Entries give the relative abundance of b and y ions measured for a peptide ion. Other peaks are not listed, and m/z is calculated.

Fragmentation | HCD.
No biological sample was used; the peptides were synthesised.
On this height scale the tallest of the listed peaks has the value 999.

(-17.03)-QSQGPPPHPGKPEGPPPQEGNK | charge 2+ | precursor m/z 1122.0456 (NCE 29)
318.177 100 y3+
327.130 40 b3+
384.151 240 b4+
447.220 90 y4+
481.204 70 b5+
578.257 70 b6+
672.331 130 y6+
769.384 190 y7+
812.369 999 b8+
866.437 290 y8+
881.947 80 y17++
898.939 80 b18++
923.458 330 y9+
930.474 330 y18++
958.984 170 y19++
963.461 300 b19++
966.443 50 b10+
991.971 60 b20++
1048.993 270 b21++
1094.538 320 b11+
1149.553 390 y11+
1277.648 50 y12+
1320.633 240 b13+
1334.670 60 y13+
1377.655 200 b14+
1431.723 669 y14+
1474.707 90 b15+
1571.760 80 b16+
1665.834 40 y16+

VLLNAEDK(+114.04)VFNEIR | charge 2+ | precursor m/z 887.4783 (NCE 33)
175.119 270 y1+
213.160 909 b2+
288.203 330 y2+
326.244 150 b3+
417.246 140 y3+
440.287 70 b4+
510.285 50 y7++
511.324 80 b5+
531.289 360 y4+
567.799 30 y8++
632.320 40 y9++
667.839 190 y10++
678.357 999 y5+
679.359 130 b11++
724.860 160 y11++
755.393 30 b7+
777.425 689 y6+
781.402 160 y12++
837.944 60 y13++
1019.563 579 y7+
1134.590 749 y8+
1263.633 779 y9+
1334.670 679 y10+
1448.713 719 y11+
1561.797 330 y12+

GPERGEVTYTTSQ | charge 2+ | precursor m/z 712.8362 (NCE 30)
147.076 759 y1+
155.081 50 b2+
234.108 999 y2+
335.156 290 y3+
413.706 50 b8++
436.204 180 y4+
440.225 70 b4+
495.238 130 b9++
545.762 70 b10++
626.289 170 b6+
725.358 270 b7+
826.405 280 b8+
989.469 509 b9+
1090.516 330 b10+
1191.564 380 b11+
1278.596 210 b12+

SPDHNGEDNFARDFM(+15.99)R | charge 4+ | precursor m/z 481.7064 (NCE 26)
175.119 30 y1+
185.092 70 b2+
219.093 20 b4++
276.114 50 b5++
304.625 50 b6++
320.157 20 y7+++
322.154 10 y2+
369.146 100 b7++
370.679 20 y5++
406.198 270 y6++
426.660 80 b8++
437.178 50 b4+
469.223 60 y3+
479.732 320 y7++
483.681 20 b9++
536.753 390 y8++
542.236 240 y13+++
580.578 569 y14+++
583.902 50 b15+++
584.250 80 y4+
594.267 659 y9++
608.242 50 b6+
612.929 999 y15+++
658.788 130 y10++
687.299 250 y11++
737.285 40 b7+
744.320 220 y12++
812.850 50 y13++
852.312 30 b8+
870.363 10 y14++
966.355 20 b9+

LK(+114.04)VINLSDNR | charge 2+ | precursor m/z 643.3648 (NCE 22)
175.119 60 y1+
289.162 200 y2+
356.229 440 b2+
455.298 250 b3+
491.221 190 y4+
568.382 210 b4+
586.823 250 y9++
604.305 70 y5+
718.348 400 y6+
795.509 80 b6+
831.432 470 y7+
930.500 999 y8+
997.568 120 b8+

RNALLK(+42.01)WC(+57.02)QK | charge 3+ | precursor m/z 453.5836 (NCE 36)
147.113 130 y1+
271.151 180 b2+
275.171 210 y2+
342.188 999 b3+
396.197 20 y5++
435.202 629 y3+
455.272 969 b4+
568.357 490 b5+
621.281 589 y4+
738.462 180 b6+
791.387 290 y5+
904.471 90 y6+

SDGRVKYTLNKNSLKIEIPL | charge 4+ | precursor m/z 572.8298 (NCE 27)
132.102 90 y1+
203.066 20 b2+
229.155 929 y2+
403.711 20 b7++
454.235 20 b8++
510.777 20 b9++
549.322 10 y14+++
567.799 10 b10++
568.985 50 b15+++
606.679 120 b16+++
631.846 70 b11++
643.352 40 b6+
649.693 320 b17+++
687.388 999 b18+++
688.868 20 b12++
732.384 20 b13++
788.926 60 b14++
852.973 40 b15++
909.515 50 b16++
974.037 40 b17++

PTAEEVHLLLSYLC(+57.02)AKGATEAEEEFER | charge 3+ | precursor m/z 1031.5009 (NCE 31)
175.119 161 y1+
199.108 129 b2+
270.145 129 b3+
399.187 161 b4+
451.230 97 y3+
495.766 32 b9++
528.230 258 b5+
552.308 97 b10++
580.273 64 y4+
595.824 97 b11++
627.298 258 b6+
698.323 226 y12++
709.315 129 y5+
764.357 258 b7+
813.857 97 y14++
838.358 97 y6+
849.432 97 b15++
877.441 322 b8+
909.395 226 y7+
913.479 97 b16++
951.931 64 y16++
990.525 258 b9+
995.447 161 y17++
1038.438 161 y8+
1051.989 129 y18++
1103.609 226 b10+
1108.531 193 y19++
1139.485 290 y9+
1165.073 129 y20++
1190.642 97 b11+
1210.522 193 y10+
1233.602 354 y21++
1267.544 999 y11+
1283.136 161 y22++
1353.705 97 b12+
1395.639 161 y12+
1626.706 32 y14+

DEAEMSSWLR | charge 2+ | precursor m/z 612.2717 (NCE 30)
175.119 160 y1+
245.077 999 b2+
288.203 90 y2+
316.114 360 b3+
445.157 170 b4+
474.282 80 y3+
561.314 220 y4+
648.346 679 y5+
779.387 899 y6+
908.429 629 y7+
979.467 739 y8+